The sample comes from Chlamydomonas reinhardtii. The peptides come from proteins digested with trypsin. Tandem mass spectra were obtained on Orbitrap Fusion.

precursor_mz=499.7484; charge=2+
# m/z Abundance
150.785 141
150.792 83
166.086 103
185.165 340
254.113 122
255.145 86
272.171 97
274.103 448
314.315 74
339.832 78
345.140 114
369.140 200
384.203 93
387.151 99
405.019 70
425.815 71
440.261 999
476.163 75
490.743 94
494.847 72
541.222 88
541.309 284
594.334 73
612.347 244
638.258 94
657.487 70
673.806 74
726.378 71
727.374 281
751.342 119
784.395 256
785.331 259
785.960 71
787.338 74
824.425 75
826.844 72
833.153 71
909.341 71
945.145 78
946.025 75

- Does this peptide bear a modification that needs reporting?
  Yes. Reportable: acetylation on the N-terminus.

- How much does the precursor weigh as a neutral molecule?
  It comes to 997.482 Da, via (m/z − 1.00728) × 2.

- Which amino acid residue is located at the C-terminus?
  Arginine (R).

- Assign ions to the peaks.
  272.171 (y2 +PR); 440.261 (y4 +PA); 541.309 (y5 +T); 612.347 (y6 +A); 727.374 (y7 +D); 784.395 (y8 +G); 387.151 (b4); 255.145 (y2-NH3); 594.334 (y6-H2O); 254.113 (b3-H2O); 369.140 (b4-H2O); 541.222 (b6-H2O); 490.743 (precursor-H2O^2+); 274.103 (int. TGD); 345.140 (int. TGDA)

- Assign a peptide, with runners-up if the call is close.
  [+42.0106]-ATGDATPAPR
Match confidence: 0.99

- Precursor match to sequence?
  The calculated m/z comes out at 499.7487, for an error of -0.6 ppm.

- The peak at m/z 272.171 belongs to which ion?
  The peak at m/z 272.171 is y2: the last 2 residues (PR), charge 1+.

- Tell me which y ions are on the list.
  y2, y4, y5, y6, y7 and y8.

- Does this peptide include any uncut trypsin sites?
  Zero.